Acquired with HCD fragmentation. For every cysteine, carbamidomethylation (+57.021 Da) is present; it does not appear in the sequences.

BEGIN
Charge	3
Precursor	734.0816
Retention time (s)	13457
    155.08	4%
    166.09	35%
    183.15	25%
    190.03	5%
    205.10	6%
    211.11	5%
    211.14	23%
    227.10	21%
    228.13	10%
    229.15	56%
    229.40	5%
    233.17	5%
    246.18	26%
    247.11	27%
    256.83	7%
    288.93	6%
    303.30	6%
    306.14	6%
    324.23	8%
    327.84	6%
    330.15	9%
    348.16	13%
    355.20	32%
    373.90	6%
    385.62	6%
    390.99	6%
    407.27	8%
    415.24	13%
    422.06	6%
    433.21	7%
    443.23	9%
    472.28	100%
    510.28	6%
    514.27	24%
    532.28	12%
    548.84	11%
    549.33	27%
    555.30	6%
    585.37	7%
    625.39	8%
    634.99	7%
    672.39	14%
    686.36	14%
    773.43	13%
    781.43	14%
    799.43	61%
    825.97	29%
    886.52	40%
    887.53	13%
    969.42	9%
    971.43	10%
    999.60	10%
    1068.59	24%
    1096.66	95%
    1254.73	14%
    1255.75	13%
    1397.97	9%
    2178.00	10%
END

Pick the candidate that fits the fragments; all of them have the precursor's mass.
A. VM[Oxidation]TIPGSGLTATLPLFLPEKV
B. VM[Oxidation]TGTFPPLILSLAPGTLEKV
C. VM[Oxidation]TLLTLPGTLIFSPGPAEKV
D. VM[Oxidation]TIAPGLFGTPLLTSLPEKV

D
Ion matches (b and y): 5 for A, 3 for B, 3 for C and 15 for D.

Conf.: 0.99
Matched peaks:
y4 472.28
y10 1096.66
b8 799.43
y2-NH3 229.15
y8 886.52
internal PEK 355.20
y16-H2O++ 825.97
b2 247.11
y2 246.18
internal PL-CO 183.15
b5-H2O 514.27
internal PL 211.14
internal PE 227.10
y6 672.39
b8-H2O 781.43
b7 686.36
y12 1254.73
y7 773.43
internal PGLF 415.24
b3 348.16
b5 532.28
y10++ 548.84
y9 999.60
b3-H2O 330.15
b4-H2O 443.23
internal PLLTSL 625.39
internal PLL 324.23
y5 585.37
internal FGT 306.14
internal FG 205.10
internal PG 155.08